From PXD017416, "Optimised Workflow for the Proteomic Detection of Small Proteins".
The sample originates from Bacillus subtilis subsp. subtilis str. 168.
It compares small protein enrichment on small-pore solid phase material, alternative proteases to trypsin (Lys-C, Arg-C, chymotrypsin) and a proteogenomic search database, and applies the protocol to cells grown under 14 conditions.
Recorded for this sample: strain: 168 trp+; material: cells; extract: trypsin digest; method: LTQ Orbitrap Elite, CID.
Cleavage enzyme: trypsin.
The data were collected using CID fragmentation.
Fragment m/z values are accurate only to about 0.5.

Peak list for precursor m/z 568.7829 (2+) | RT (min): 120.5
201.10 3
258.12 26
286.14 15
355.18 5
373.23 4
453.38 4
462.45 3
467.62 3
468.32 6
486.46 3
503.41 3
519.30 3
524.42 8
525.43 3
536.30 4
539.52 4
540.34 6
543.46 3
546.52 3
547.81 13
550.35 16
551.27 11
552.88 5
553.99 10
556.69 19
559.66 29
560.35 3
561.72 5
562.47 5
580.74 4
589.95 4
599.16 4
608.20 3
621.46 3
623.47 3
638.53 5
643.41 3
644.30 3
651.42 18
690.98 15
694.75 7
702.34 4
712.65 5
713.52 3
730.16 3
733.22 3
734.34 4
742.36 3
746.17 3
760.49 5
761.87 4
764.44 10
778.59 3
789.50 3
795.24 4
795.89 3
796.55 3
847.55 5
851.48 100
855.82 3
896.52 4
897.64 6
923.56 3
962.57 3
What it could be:
1. [Carbamidomethyl]-DISLDDFVR [0.60]
2. D[Carbamidomethyl]ISLDDFVR [0.10]
Identified fragments (first sequence):
m/z 258.12: a2
m/z 286.14: b2
m/z 355.18: b3-H2O
m/z 373.23: b3
m/z 468.32: b4-H2O
m/z 519.30: y4-NH3
m/z 536.30: y4
m/z 559.66: precursor-H2O^2
m/z 651.42: y5
m/z 764.44: y6
m/z 851.48: y7
m/z 962.57: b8